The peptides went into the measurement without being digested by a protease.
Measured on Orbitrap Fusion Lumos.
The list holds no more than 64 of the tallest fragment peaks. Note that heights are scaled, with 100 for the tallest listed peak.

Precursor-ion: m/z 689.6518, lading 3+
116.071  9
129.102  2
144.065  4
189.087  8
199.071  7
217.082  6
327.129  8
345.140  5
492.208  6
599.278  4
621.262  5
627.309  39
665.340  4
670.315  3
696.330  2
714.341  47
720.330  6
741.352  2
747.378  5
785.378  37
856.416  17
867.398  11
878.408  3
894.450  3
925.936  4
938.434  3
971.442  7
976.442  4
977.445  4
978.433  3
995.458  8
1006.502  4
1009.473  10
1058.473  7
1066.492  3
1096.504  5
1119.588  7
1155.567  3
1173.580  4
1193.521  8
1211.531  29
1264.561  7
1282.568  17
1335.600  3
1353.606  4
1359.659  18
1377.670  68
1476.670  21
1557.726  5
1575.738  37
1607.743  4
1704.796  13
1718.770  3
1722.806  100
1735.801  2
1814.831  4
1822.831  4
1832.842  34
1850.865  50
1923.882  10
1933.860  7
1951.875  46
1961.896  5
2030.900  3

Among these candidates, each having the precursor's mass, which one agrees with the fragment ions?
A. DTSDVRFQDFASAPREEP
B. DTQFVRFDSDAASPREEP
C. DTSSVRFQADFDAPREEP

B. The counts of b and y ions that match are 12 for A, 25 for B and 8 for C.

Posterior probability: 0.99
Ion assignments:
116.071 → y1 +P
627.309 → y5
714.341 → y6 +S
785.378 → y7 +A
856.416 → y8 +A
971.442 → y9 +D
1058.473 → y10 +S
1476.670 → y13 +RFD
1575.738 → y14 +V
1722.806 → y15 +F
1850.865 → y16 +Q
925.936 → y16^2
217.082 → b2 +DT
345.140 → b3 +Q
492.208 → b4 +F
747.378 → b6 +VR
894.450 → b7 +F
1009.473 → b8 +D
1096.504 → b9 +S
1211.531 → b10 +D
1282.568 → b11 +A
1353.606 → b12 +A
1822.831 → b16
1951.875 → b17 +E
976.442 → b17^2
696.330 → y6-H2O
1557.726 → y14-H2O
1704.796 → y15-H2O
1832.842 → y16-H2O
199.071 → b2-H2O
327.129 → b3-H2O
1193.521 → b10-H2O
1264.561 → b11-H2O
1335.600 → b12-H2O
1933.860 → b17-H2O
189.087 → a2
1923.882 → a17
Looks chimeric with: EELKEIDKGMW (2+), giving y7 878.408, y8 1006.502, y9 1119.588, b10 1173.580